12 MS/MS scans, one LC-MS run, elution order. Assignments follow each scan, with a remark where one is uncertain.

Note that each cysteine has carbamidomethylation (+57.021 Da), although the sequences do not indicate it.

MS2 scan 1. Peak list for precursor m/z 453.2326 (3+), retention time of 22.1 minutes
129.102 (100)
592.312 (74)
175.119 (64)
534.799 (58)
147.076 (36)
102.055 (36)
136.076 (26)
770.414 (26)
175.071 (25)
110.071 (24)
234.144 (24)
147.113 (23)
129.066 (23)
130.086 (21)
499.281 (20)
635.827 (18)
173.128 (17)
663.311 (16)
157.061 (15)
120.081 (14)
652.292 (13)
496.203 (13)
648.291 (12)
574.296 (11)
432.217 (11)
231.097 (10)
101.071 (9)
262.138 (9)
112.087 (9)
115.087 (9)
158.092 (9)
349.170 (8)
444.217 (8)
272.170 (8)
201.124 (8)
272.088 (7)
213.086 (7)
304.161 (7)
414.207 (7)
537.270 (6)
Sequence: SSDAARPVGQVDR
Confidence: secure
Formula: C54H92N20O21; Taxon: Homo sapiens
Assigned peaks:
129.102 (100) <n/a>
592.312 (74) <y(11)++>
175.119 (64) <y(1)+>
534.799 (58) <y(10)++>
147.076 (36) <a(2)+>
102.055 (36) <n/a>
136.076 (26) <n/a>
770.414 (26) <y(7)+>
175.071 (25) <b(2)+>
110.071 (24) <n/a>
234.144 (24) <n/a>
147.113 (23) <n/a>
129.066 (23) <n/a>
130.086 (21) <n/a>
499.281 (20) <y(9)++>
635.827 (18) <y(12)++>
173.128 (17) <n/a>
663.311 (16) <n/a>
157.061 (15) <b(2)-H2O+>
120.081 (14) <n/a>
652.292 (13) <n/a>
496.203 (13) <n/a>
648.291 (12) <n/a>
574.296 (11) <y(5)+>
432.217 (11) <n/a>
231.097 (10) <n/a>
101.071 (9) <Imm-Q>
262.138 (9) <n/a>
112.087 (9) <Imm-R-NH3>
115.087 (9) <n/a>
158.092 (9) <y(1)-NH3+>
349.170 (8) <n/a>
444.217 (8) <n/a>
272.170 (8) <n/a>
201.124 (8) <n/a>
272.088 (7) <b(3)-H2O+>
213.086 (7) <n/a>
304.161 (7) <n/a>
414.207 (7) <internal DAAR>
537.270 (6) <n/a>

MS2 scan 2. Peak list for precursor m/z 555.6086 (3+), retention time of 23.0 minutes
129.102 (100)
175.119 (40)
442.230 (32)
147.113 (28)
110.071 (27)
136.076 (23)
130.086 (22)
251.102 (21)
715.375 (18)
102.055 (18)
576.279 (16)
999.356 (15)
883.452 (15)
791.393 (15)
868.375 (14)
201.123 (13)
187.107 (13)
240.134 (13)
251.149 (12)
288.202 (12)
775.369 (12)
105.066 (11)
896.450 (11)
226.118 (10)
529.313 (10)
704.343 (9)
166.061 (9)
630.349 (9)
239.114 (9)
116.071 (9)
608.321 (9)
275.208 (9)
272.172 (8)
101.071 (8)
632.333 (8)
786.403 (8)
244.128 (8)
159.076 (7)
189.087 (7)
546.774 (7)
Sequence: DKYEPAAVSEQGDKK
Confidence: probable
Formula: C71H113N19O27
Assigned peaks:
129.102 (100) <y(1)-H2O+>
175.119 (40) <n/a>
442.230 (32) <n/a>
147.113 (28) <y(1)+>
110.071 (27) <n/a>
136.076 (23) <Imm-Y>
130.086 (22) <y(1)-NH3+>
251.102 (21) <n/a>
715.375 (18) <n/a>
102.055 (18) <Imm-E>
576.279 (16) <n/a>
999.356 (15) <n/a>
883.452 (15) <n/a>
791.393 (15) <y(7)+>
868.375 (14) <n/a>
201.123 (13) <n/a>
187.107 (13) <y(3)-NH3++>
240.134 (13) <internal PAA>
251.149 (12) <n/a>
288.202 (12) <n/a>
775.369 (12) <b(7)+>
105.066 (11) <n/a>
896.450 (11) <n/a>
226.118 (10) <b(2)-H2O+>
529.313 (10) <n/a>
704.343 (9) <n/a>
166.061 (9) <n/a>
630.349 (9) <n/a>
239.114 (9) <n/a>
116.071 (9) <n/a>
608.321 (9) <n/a>
275.208 (9) <y(2)+>
272.172 (8) <n/a>
101.071 (8) <Imm-Q>
632.333 (8) <n/a>
786.403 (8) <n/a>
244.128 (8) <b(2)+>
159.076 (7) <n/a>
189.087 (7) <n/a>
546.774 (7) <n/a>

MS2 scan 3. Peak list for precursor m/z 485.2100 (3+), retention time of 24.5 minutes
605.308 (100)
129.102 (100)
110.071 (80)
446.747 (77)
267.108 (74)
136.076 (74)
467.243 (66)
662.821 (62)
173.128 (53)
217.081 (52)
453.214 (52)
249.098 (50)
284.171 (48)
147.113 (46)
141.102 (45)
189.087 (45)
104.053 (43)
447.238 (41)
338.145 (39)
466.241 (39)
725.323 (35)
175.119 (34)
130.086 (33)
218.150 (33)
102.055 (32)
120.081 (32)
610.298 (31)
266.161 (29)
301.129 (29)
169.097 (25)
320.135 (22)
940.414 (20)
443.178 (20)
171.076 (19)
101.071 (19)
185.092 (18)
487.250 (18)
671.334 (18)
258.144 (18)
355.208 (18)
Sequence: APSEESQDYYHK
Confidence: probable
Formula: C63H88N16O24; Taxon: Homo sapiens
Assigned peaks:
605.308 (100) <n/a>
129.102 (100) <y(1)-H2O+>
110.071 (80) <Imm-H>
446.747 (77) <n/a>
267.108 (74) <n/a>
136.076 (74) <Imm-Y>
467.243 (66) <n/a>
662.821 (62) <n/a>
173.128 (53) <n/a>
217.081 (52) <n/a>
453.214 (52) <n/a>
249.098 (50) <n/a>
284.171 (48) <y(2)+>
147.113 (46) <y(1)+>
141.102 (45) <a(2)+>
189.087 (45) <n/a>
104.053 (43) <n/a>
447.238 (41) <y(3)+>
338.145 (39) <n/a>
466.241 (39) <n/a>
725.323 (35) <y(5)+>
175.119 (34) <n/a>
130.086 (33) <y(1)-NH3+>
218.150 (33) <n/a>
102.055 (32) <Imm-E>
120.081 (32) <n/a>
610.298 (31) <y(4)+>
266.161 (29) <y(2)-H2O+>
301.129 (29) <n/a>
169.097 (25) <b(2)+>
320.135 (22) <n/a>
940.414 (20) <y(7)+>
443.178 (20) <internal PSEE>
171.076 (19) <n/a>
101.071 (19) <Imm-Q>
185.092 (18) <n/a>
487.250 (18) <n/a>
671.334 (18) <n/a>
258.144 (18) <n/a>
355.208 (18) <n/a>

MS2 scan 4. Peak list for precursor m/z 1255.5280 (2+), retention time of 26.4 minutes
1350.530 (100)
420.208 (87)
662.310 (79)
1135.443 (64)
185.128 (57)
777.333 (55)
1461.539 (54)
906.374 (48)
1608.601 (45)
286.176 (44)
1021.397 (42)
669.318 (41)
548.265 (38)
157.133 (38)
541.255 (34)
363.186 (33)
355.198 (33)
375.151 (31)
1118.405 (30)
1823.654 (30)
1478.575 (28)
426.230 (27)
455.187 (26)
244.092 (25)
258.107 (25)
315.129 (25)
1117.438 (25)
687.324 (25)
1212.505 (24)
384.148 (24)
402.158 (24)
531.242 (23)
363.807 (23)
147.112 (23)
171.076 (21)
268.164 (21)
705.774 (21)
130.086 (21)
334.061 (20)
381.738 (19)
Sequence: ALTSADGASEEQSQNDEDNQGSEK
Confidence: secure
Formula: C96H152N30O49; Taxon: Homo sapiens
Assigned peaks:
1350.530 (100) <y(12)+>
420.208 (87) <y(4)+>
662.310 (79) <y(6)+>
1135.443 (64) <y(10)+>
185.128 (57) <b(2)+>
777.333 (55) <y(7)+>
1461.539 (54) <y(13)-NH3+>
906.374 (48) <y(8)+>
1608.601 (45) <n/a>
286.176 (44) <b(3)+>
1021.397 (42) <y(9)+>
669.318 (41) <b(8)-H2O+>
548.265 (38) <y(5)+>
157.133 (38) <a(2)+>
541.255 (34) <b(6)-H2O+>
363.186 (33) <y(3)+>
355.198 (33) <b(4)-H2O+>
375.151 (31) <internal TSAD>
1118.405 (30) <y(10)-NH3+>
1823.654 (30) <n/a>
1478.575 (28) <y(13)+>
426.230 (27) <b(5)-H2O+>
455.187 (26) <n/a>
244.092 (25) <internal ADG>
258.107 (25) <internal EQ>
315.129 (25) <internal ADGA>
1117.438 (25) <y(10)-H2O+>
687.324 (25) <b(8)+>
1212.505 (24) <n/a>
384.148 (24) <n/a>
402.158 (24) <internal QGSE>
531.242 (23) <y(5)-NH3+>
363.807 (23) <n/a>
147.112 (23) <y(1)+>
171.076 (21) <n/a>
268.164 (21) <b(3)-H2O+>
705.774 (21) <n/a>
130.086 (21) <y(1)-NH3+>
334.061 (20) <n/a>
381.738 (19) <n/a>

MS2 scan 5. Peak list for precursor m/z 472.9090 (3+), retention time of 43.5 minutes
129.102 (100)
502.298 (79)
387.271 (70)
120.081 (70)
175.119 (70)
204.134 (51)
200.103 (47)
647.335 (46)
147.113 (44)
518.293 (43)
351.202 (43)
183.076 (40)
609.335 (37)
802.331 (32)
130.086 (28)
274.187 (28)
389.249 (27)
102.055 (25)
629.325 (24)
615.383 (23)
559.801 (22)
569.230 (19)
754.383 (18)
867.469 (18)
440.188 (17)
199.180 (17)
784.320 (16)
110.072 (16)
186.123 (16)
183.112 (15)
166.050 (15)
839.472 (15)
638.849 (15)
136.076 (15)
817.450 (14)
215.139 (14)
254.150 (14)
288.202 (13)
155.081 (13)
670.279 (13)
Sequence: EGRDETNLDLVR
Confidence: probable
Formula: C57H97N19O23; Taxon: Homo sapiens
Assigned peaks:
129.102 (100) <n/a>
502.298 (79) <y(4)+>
387.271 (70) <y(3)+>
120.081 (70) <n/a>
175.119 (70) <y(1)+>
204.134 (51) <n/a>
200.103 (47) <n/a>
647.335 (46) <n/a>
147.113 (44) <n/a>
518.293 (43) <n/a>
351.202 (43) <n/a>
183.076 (40) <n/a>
609.335 (37) <n/a>
802.331 (32) <b(7)+>
130.086 (28) <n/a>
274.187 (28) <y(2)+>
389.249 (27) <n/a>
102.055 (25) <a(1)+>
629.325 (24) <n/a>
615.383 (23) <y(5)+>
559.801 (22) <n/a>
569.230 (19) <b(5)-H2O+>
754.383 (18) <n/a>
867.469 (18) <n/a>
440.188 (17) <b(4)-H2O+>
199.180 (17) <n/a>
784.320 (16) <b(7)-H2O+>
110.072 (16) <n/a>
186.123 (16) <n/a>
183.112 (15) <n/a>
166.050 (15) <n/a>
839.472 (15) <n/a>
638.849 (15) <n/a>
136.076 (15) <n/a>
817.450 (14) <n/a>
215.139 (14) <n/a>
254.150 (14) <n/a>
288.202 (13) <n/a>
155.081 (13) <n/a>
670.279 (13) <b(6)-H2O+>

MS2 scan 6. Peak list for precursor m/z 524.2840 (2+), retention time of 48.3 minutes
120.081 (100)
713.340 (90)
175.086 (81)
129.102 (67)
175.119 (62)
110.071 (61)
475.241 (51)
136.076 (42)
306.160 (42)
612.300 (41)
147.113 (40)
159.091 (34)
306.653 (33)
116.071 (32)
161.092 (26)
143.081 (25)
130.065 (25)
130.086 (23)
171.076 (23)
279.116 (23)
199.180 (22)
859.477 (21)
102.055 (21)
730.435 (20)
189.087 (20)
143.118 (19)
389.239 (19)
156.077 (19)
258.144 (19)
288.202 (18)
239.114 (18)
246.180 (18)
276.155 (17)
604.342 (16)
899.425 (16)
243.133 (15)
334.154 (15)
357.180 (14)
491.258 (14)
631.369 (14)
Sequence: STEVEILEK
Confidence: secure
Formula: C45H78N10O18; Taxon: Homo sapiens
Assigned peaks:
120.081 (100) <n/a>
713.340 (90) <n/a>
175.086 (81) <n/a>
129.102 (67) <y(1)-H2O+>
175.119 (62) <n/a>
110.071 (61) <n/a>
475.241 (51) <n/a>
136.076 (42) <n/a>
306.160 (42) <n/a>
612.300 (41) <n/a>
147.113 (40) <y(1)+>
159.091 (34) <n/a>
306.653 (33) <n/a>
116.071 (32) <n/a>
161.092 (26) <a(2)+>
143.081 (25) <n/a>
130.065 (25) <n/a>
130.086 (23) <y(1)-NH3+>
171.076 (23) <b(2)-H2O+>
279.116 (23) <n/a>
199.180 (22) <n/a>
859.477 (21) <y(7)+>
102.055 (21) <Imm-E>
730.435 (20) <y(6)+>
189.087 (20) <b(2)+>
143.118 (19) <n/a>
389.239 (19) <y(3)+>
156.077 (19) <n/a>
258.144 (19) <y(2)-H2O+>
288.202 (18) <n/a>
239.114 (18) <n/a>
246.180 (18) <n/a>
276.155 (17) <y(2)+>
604.342 (16) <n/a>
899.425 (16) <n/a>
243.133 (15) <n/a>
334.154 (15) <n/a>
357.180 (14) <n/a>
491.258 (14) <n/a>
631.369 (14) <y(5)+>

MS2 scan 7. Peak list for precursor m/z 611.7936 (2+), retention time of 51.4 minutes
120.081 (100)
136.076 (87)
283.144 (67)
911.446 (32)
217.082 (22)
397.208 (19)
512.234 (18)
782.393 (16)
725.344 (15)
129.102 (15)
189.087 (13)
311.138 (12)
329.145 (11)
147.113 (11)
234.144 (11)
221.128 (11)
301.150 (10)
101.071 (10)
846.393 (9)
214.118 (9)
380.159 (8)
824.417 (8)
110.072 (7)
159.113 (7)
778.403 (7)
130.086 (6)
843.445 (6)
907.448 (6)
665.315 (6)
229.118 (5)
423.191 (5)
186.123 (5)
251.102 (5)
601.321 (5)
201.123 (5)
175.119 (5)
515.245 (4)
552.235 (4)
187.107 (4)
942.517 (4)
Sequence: SEVELLEM(+15.99)EK
Confidence: probable
Formula: C51H87N11O21S; Taxon: Homo sapiens
Assigned peaks:
120.081 (100) <n/a>
136.076 (87) <n/a>
283.144 (67) <n/a>
911.446 (32) <n/a>
217.082 (22) <b(2)+>
397.208 (19) <n/a>
512.234 (18) <n/a>
782.393 (16) <b(7)-H2O+>
725.344 (15) <n/a>
129.102 (15) <y(1)-H2O+>
189.087 (13) <a(2)+>
311.138 (12) <n/a>
329.145 (11) <n/a>
147.113 (11) <y(1)+>
234.144 (11) <n/a>
221.128 (11) <n/a>
301.150 (10) <n/a>
101.071 (10) <n/a>
846.393 (9) <n/a>
214.118 (9) <n/a>
380.159 (8) <n/a>
824.417 (8) <n/a>
110.072 (7) <n/a>
159.113 (7) <n/a>
778.403 (7) <y(6)+>
130.086 (6) <y(1)-NH3+>
843.445 (6) <y(7)-CH4SO+>
907.448 (6) <y(7)+>
665.315 (6) <y(5)+>
229.118 (5) <n/a>
423.191 (5) <y(3)+>
186.123 (5) <n/a>
251.102 (5) <n/a>
601.321 (5) <y(5)-CH4SO+>
201.123 (5) <n/a>
175.119 (5) <n/a>
515.245 (4) <n/a>
552.235 (4) <y(4)+>
187.107 (4) <n/a>
942.517 (4) <y(8)-CH4SO+>
Probable co-eluting peptide: FYSVNVDYSK, 2+, precursor 611.29. Ions: 234.144 y(2)+, 311.138 b(2)+, 397.208 y(3)+, 512.234 y(4)+, 725.344 y(6)+, 824.417 y(7)+, 911.446 y(8)+

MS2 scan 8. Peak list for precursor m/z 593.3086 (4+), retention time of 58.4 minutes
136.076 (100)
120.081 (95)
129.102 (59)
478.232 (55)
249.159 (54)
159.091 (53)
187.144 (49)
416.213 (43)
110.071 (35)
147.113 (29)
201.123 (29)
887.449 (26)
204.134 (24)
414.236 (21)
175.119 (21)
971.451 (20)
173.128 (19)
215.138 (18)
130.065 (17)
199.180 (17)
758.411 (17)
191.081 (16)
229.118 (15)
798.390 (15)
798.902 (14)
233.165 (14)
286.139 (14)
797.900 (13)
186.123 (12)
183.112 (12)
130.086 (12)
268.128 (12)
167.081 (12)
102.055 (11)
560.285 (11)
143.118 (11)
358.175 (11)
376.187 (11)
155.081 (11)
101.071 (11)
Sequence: IYWGTATTGKPHVAYFVPM(+15.99)SK
Confidence: uncertain
Assigned peaks:
136.076 (100) <Imm-Y>
120.081 (95) <Imm-F>
129.102 (59) <y(1)-H2O+>
478.232 (55) <y(4)+>
249.159 (54) <a(2)+>
159.091 (53) <Imm-W>
187.144 (49) <n/a>
416.213 (43) <n/a>
110.071 (35) <Imm-H>
147.113 (29) <y(1)+>
201.123 (29) <n/a>
887.449 (26) <y(7)+>
204.134 (24) <n/a>
414.236 (21) <y(4)-CH4SO+>
175.119 (21) <n/a>
971.451 (20) <n/a>
173.128 (19) <n/a>
215.138 (18) <n/a>
130.065 (17) <n/a>
199.180 (17) <n/a>
758.411 (17) <n/a>
191.081 (16) <n/a>
229.118 (15) <n/a>
798.390 (15) <n/a>
798.902 (14) <n/a>
233.165 (14) <n/a>
286.139 (14) <n/a>
797.900 (13) <n/a>
186.123 (12) <internal GK>
183.112 (12) <n/a>
130.086 (12) <y(1)-NH3+>
268.128 (12) <n/a>
167.081 (12) <n/a>
102.055 (11) <n/a>
560.285 (11) <y(15)+++>
143.118 (11) <n/a>
358.175 (11) <n/a>
376.187 (11) <n/a>
155.081 (11) <n/a>
101.071 (11) <n/a>

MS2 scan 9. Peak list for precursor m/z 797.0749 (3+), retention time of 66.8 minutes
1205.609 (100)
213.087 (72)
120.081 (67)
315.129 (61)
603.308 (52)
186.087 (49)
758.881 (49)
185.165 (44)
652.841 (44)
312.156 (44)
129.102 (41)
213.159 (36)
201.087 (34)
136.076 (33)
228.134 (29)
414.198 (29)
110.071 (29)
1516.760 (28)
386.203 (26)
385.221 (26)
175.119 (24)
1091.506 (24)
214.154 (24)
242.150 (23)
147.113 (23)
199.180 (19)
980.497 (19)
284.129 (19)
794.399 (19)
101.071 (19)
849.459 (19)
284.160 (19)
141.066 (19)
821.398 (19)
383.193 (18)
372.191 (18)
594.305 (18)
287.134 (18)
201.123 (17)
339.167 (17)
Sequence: GGAEVQIFAPDVPQMHVIDHTK
Confidence: secure
Formula: C106H165N29O32S; Taxon: Homo sapiens
Assigned peaks:
1205.609 (100) <y(10)+>
213.087 (72) <internal PD>
120.081 (67) <Imm-F>
315.129 (61) <b(4)+>
603.308 (52) <y(10)++>
186.087 (49) <b(3)+>
758.881 (49) <y(13)++>
185.165 (44) <internal VI-CO>
652.841 (44) <y(11)++>
312.156 (44) <internal PDV>
129.102 (41) <y(1)-H2O+>
213.159 (36) <internal VI>
201.087 (34) <internal AE>
136.076 (33) <n/a>
228.134 (29) <internal VQ>
414.198 (29) <b(5)+>
110.071 (29) <Imm-H>
1516.760 (28) <y(13)+>
386.203 (26) <a(5)+>
385.221 (26) <y(3)+>
175.119 (24) <n/a>
1091.506 (24) <n/a>
214.154 (24) <internal QI-CO>
242.150 (23) <internal QI>
147.113 (23) <y(1)+>
199.180 (19) <n/a>
980.497 (19) <y(8)+>
284.129 (19) <n/a>
794.399 (19) <y(14)++>
101.071 (19) <Imm-Q>
849.459 (19) <y(7)+>
284.160 (19) <n/a>
141.066 (19) <n/a>
821.398 (19) <n/a>
383.193 (18) <internal APDV>
372.191 (18) <n/a>
594.305 (18) <y(10)-H2O++>
287.134 (18) <a(4)+>
201.123 (17) <n/a>
339.167 (17) <n/a>

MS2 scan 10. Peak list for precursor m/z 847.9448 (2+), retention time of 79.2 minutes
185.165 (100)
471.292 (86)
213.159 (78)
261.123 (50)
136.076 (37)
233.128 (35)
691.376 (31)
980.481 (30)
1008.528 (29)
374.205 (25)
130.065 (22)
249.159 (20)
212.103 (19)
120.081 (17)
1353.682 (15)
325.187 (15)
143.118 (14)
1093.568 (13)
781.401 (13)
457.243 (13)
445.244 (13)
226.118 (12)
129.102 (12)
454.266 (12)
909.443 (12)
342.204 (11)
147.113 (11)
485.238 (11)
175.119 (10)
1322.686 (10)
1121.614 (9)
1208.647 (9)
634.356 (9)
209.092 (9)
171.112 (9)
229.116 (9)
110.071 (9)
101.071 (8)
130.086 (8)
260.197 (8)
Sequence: FPQNSIGAVGSAMFLR
Confidence: probable
Formula: C76H119N21O21S; Taxon: Homo sapiens
Assigned peaks:
185.165 (100) <n/a>
471.292 (86) <n/a>
213.159 (78) <n/a>
261.123 (50) <n/a>
136.076 (37) <n/a>
233.128 (35) <n/a>
691.376 (31) <n/a>
980.481 (30) <n/a>
1008.528 (29) <y(10)+>
374.205 (25) <n/a>
130.065 (22) <n/a>
249.159 (20) <n/a>
212.103 (19) <n/a>
120.081 (17) <Imm-F>
1353.682 (15) <n/a>
325.187 (15) <n/a>
143.118 (14) <n/a>
1093.568 (13) <n/a>
781.401 (13) <y(7)+>
457.243 (13) <n/a>
445.244 (13) <n/a>
226.118 (12) <n/a>
129.102 (12) <n/a>
454.266 (12) <n/a>
909.443 (12) <n/a>
342.204 (11) <n/a>
147.113 (11) <n/a>
485.238 (11) <n/a>
175.119 (10) <y(1)+>
1322.686 (10) <y(13)+>
1121.614 (9) <y(11)+>
1208.647 (9) <y(12)+>
634.356 (9) <n/a>
209.092 (9) <n/a>
171.112 (9) <n/a>
229.116 (9) <n/a>
110.071 (9) <n/a>
101.071 (8) <Imm-Q>
130.086 (8) <n/a>
260.197 (8) <n/a>

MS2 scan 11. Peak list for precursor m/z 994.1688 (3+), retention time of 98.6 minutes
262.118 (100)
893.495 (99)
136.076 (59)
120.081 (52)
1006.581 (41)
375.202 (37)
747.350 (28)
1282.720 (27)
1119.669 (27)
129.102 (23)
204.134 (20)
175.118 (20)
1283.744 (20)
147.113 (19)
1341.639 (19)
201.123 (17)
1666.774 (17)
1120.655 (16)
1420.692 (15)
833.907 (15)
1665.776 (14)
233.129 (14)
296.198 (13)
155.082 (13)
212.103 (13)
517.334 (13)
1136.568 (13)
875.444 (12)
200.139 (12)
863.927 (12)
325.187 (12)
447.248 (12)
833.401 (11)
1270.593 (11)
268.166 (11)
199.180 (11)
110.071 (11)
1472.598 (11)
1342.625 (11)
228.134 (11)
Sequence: GPLM(+15.99)VNSNYYAMDLLYILPTHIQAAR
Confidence: uncertain
Close rivals: GPLMVNSNYYAM(+15.99)DLLYILPTHIQAAR, uncertain
Taxon: Homo sapiens
Assigned peaks (top candidate):
262.118 (100) <n/a>
893.495 (99) <y(8)+>
136.076 (59) <Imm-Y>
120.081 (52) <n/a>
1006.581 (41) <y(9)+>
375.202 (37) <n/a>
747.350 (28) <n/a>
1282.720 (27) <y(11)+>
1119.669 (27) <y(10)+>
129.102 (23) <n/a>
204.134 (20) <n/a>
175.118 (20) <y(1)+>
1283.744 (20) <n/a>
147.113 (19) <n/a>
1341.639 (19) <n/a>
201.123 (17) <n/a>
1666.774 (17) <n/a>
1120.655 (16) <n/a>
1420.692 (15) <n/a>
833.907 (15) <n/a>
1665.776 (14) <n/a>
233.129 (14) <n/a>
296.198 (13) <n/a>
155.082 (13) <b(2)+>
212.103 (13) <n/a>
517.334 (13) <n/a>
1136.568 (13) <n/a>
875.444 (12) <n/a>
200.139 (12) <n/a>
863.927 (12) <n/a>
325.187 (12) <n/a>
447.248 (12) <y(8)++>
833.401 (11) <n/a>
1270.593 (11) <n/a>
268.166 (11) <b(3)+>
199.180 (11) <n/a>
110.071 (11) <Imm-H>
1472.598 (11) <b(13)+>
1342.625 (11) <n/a>
228.134 (11) <n/a>

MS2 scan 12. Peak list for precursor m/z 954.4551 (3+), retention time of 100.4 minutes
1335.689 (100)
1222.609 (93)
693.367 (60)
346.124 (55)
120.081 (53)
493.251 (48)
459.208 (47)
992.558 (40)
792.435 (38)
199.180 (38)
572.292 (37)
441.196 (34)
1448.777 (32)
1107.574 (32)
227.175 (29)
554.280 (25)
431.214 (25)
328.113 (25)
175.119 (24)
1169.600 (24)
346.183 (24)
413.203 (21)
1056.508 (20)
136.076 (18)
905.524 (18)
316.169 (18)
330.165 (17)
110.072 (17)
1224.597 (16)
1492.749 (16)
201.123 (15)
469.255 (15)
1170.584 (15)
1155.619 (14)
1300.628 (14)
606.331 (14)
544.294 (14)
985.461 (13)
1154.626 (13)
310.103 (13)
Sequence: LLTNM(+15.99)TVTNEYQHMLANSISDFFR
Confidence: favoured
Close rivals: LLTNMTVTNEYQHM(+15.99)LANSISDFFR, outside chance
Taxon: Homo sapiens
Assigned peaks (top candidate):
1335.689 (100) <n/a>
1222.609 (93) <n/a>
693.367 (60) <n/a>
346.124 (55) <n/a>
120.081 (53) <Imm-F>
493.251 (48) <n/a>
459.208 (47) <n/a>
992.558 (40) <n/a>
792.435 (38) <n/a>
199.180 (38) <a(2)+>
572.292 (37) <n/a>
441.196 (34) <n/a>
1448.777 (32) <n/a>
1107.574 (32) <n/a>
227.175 (29) <b(2)+>
554.280 (25) <n/a>
431.214 (25) <n/a>
328.113 (25) <n/a>
175.119 (24) <y(1)+>
1169.600 (24) <y(10)+>
346.183 (24) <n/a>
413.203 (21) <n/a>
1056.508 (20) <y(9)+>
136.076 (18) <Imm-Y>
905.524 (18) <n/a>
316.169 (18) <internal MLA>
330.165 (17) <n/a>
110.072 (17) <Imm-H>
1224.597 (16) <n/a>
1492.749 (16) <n/a>
201.123 (15) <n/a>
469.255 (15) <y(3)+>
1170.584 (15) <n/a>
1155.619 (14) <n/a>
1300.628 (14) <y(11)+>
606.331 (14) <n/a>
544.294 (14) <n/a>
985.461 (13) <y(8)+>
1154.626 (13) <n/a>
310.103 (13) <n/a>
Probable co-eluting peptide: ETDLLLDDSLVSIFGNR, 2+, precursor 953.99. Ions: 346.124 b(3)+, 346.183 y(3)+, 459.208 b(4)+, 493.251 y(4)+, 572.292 b(5)+, 606.331 y(5)+, 693.367 y(6)+, 792.435 y(7)+, 905.524 y(8)+, 992.558 y(9)+, 1107.574 y(10)+, 1222.609 y(11)+, 1335.689 y(12)+, 1448.777 y(13)+

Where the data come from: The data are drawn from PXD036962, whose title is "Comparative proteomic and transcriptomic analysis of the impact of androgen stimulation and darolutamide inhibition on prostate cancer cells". The sample was taken from Homo sapiens. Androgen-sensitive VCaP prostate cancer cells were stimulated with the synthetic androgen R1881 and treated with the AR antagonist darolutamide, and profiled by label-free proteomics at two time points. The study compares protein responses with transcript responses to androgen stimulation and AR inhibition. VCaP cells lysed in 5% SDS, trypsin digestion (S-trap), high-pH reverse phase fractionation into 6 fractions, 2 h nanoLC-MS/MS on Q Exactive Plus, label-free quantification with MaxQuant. Experimental condition: strain: VCaP; material: prostate cancer cell line. Proteolytic enzyme: trypsin. The instrument in this experiment was Q Exactive Plus; ions were fragmented by HCD.